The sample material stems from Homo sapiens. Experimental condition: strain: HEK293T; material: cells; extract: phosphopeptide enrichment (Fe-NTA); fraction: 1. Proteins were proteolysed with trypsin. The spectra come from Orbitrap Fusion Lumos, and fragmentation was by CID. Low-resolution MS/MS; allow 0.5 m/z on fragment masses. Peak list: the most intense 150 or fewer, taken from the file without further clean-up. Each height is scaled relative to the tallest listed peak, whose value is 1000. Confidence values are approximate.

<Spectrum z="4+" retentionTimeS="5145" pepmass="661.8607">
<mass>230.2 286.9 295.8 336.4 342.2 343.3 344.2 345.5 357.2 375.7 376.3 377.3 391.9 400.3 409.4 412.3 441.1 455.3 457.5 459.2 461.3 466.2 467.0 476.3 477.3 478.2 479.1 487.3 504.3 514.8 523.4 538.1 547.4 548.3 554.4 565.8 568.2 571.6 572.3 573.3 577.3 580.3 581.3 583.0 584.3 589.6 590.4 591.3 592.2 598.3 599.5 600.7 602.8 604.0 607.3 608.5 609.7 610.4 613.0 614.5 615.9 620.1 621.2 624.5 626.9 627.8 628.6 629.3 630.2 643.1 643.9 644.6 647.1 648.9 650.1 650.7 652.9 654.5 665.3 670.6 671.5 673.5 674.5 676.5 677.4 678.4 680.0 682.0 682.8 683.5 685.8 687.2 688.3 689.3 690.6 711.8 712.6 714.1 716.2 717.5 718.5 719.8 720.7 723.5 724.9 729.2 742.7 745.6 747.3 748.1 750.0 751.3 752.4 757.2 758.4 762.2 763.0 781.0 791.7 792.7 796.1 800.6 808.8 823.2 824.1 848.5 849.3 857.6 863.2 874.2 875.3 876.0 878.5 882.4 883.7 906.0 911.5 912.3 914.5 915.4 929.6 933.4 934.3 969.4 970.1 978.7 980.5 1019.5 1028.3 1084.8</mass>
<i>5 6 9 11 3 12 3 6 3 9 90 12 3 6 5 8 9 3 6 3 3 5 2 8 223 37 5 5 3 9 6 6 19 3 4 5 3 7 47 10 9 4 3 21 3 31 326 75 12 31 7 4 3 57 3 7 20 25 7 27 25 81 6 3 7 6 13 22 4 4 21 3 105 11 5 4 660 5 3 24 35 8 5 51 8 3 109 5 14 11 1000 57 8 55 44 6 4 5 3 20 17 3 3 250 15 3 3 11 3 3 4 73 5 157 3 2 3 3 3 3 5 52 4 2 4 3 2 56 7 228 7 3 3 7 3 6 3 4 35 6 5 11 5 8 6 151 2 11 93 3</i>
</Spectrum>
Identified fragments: y1 = 376.3; y2 = 477.3; y3 = 590.4; y4 = 689.3; b4 = 598.3; b11++ = 604.0; b15++ = 857.6; b17++ = 978.7; b18++ = 1028.3; y3-H2O = 572.3; y13-H2O++ = 874.2; b14-H3PO4++ = 751.3; y1 M+1 = 377.3; y2 M+1 = 478.2; y3-H2O M+1 = 573.3; y3 M+1 = 591.3; b4 M+1 = 599.5
Putative peptide: [TMT6plex]-IPGTPGAGGRLS[Phospho]PENNQVLTK[TMT6plex] (prob. 95%)
Modifications: a TMT 6/10/11-plex tag on the N-terminus, phosphorylation on S12 and a TMT 6/10/11-plex tag on K21
Calculated monoisotopic mass: 2643.4151 Da
Precursor error: -0.5 ppm
Backbone bonds with an ion: 7 of 20
Source protein: Transcription initiation factor TFIID subunit 12 (TAF12, Q16514)
Taxon: Homo sapiens
Observed mass: 2643.414 Da